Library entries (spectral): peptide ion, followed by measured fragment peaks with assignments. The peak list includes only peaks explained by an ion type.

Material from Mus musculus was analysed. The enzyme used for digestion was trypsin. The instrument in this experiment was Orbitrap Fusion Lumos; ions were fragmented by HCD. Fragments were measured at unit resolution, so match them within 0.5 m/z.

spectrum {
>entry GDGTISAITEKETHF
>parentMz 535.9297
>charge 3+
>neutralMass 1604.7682
1162.58[0.11] = y10
1145.57[0.04] = y10-NH3
1075.52[0.09] = y9
1004.59[0.14] = y8
891.41[0.72] = y7
873.50[0.19] = y7-H2O
790.39[0.28] = y6
717.56[0.20] = y13^2
661.50[0.39] = y5
638.67[0.48] = y11^2
581.70[0.56] = y10^2
446.36[0.28] = y7^2
437.33[0.27] = y7-H2O^2
313.20[0.29] = b4-H2O
303.28[0.36] = y2
285.18[0.49] = y2-H2O
173.13[1.00] = b2
}
Estimated probability: 99%

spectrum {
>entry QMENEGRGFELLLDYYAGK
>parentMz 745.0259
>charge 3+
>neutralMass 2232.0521
1388.73[0.12] = y12
1274.62[0.21] = b11-NH3
1055.61[0.10] = y9
1033.41[0.09] = b9-NH3 M+1
1032.39[0.12] = b9-NH3
942.50[0.22] = y8
889.65[0.21] = b15-H2O^2
829.45[0.51] = y7
808.15[0.73] = b14-H2O^2
801.74[0.22] = y14^2
717.45[0.26] = y6 M+1
716.37[0.47] = y6
601.36[0.30] = y5
438.32[0.30] = y4
415.23[0.08] = y7^2
372.28[0.09] = b3-NH3
361.14[0.11] = a3
275.19[0.40] = y3
243.14[0.24] = b2-NH3
204.15[0.44] = y2
147.09[0.22] = y1
136.03[1.00] = immonium Y
129.07[0.34] = y1-H2O or y3-H2O^2
}
Estimated probability: 99%

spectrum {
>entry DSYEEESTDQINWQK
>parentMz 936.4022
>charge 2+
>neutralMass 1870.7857
1377.65[0.15] = y11
1360.66[0.09] = y11-NH3
1248.51[0.24] = y10
1119.55[0.29] = y9
1033.58[0.14] = y8 M+1
1032.50[0.18] = y8
931.46[0.30] = y7
817.54[0.09] = y6 M+1
816.40[0.16] = y6
689.54[0.10] = y5 M+1
688.45[0.19] = y5
624.21[0.11] = b5
576.28[0.19] = y4 M+1
575.32[0.41] = y4
558.30[0.09] = y4-NH3
495.26[0.19] = b4
462.27[0.10] = y3 M+1
461.21[0.28] = y3
366.19[0.15] = b3
348.13[0.30] = b3-H2O
275.19[0.17] = y2
258.17[0.17] = y2-NH3
257.18[0.15] = y2-H2O
159.13[0.13] = immonium W
147.07[0.20] = y1
136.07[1.00] = immonium Y
129.07[0.22] = y1-H2O
}
Estimated probability: 99%

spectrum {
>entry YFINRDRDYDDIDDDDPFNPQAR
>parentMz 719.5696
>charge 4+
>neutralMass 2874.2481
1025.15[1.00] = y17-H2O^2
1024.10[0.96] = b16^2
966.53[0.26] = b15^2
909.17[0.20] = b14^2
851.59[0.35] = b13^2
829.42[0.17] = y7
794.05[0.29] = b12^2
737.59[0.46] = b11^2
732.32[0.24] = y6
694.26[0.11] = b5
586.34[0.21] = y5 M+1
585.34[0.42] = y5
491.90[0.07] = b11^3
472.33[0.22] = y4 M+1
471.34[0.67] = y4
415.42[0.20] = y7^2
374.36[0.07] = y3
311.22[0.06] = b2
236.28[0.15] = y4^2
175.09[0.26] = y1
136.06[0.19] = immonium Y
}
Estimated probability: 99%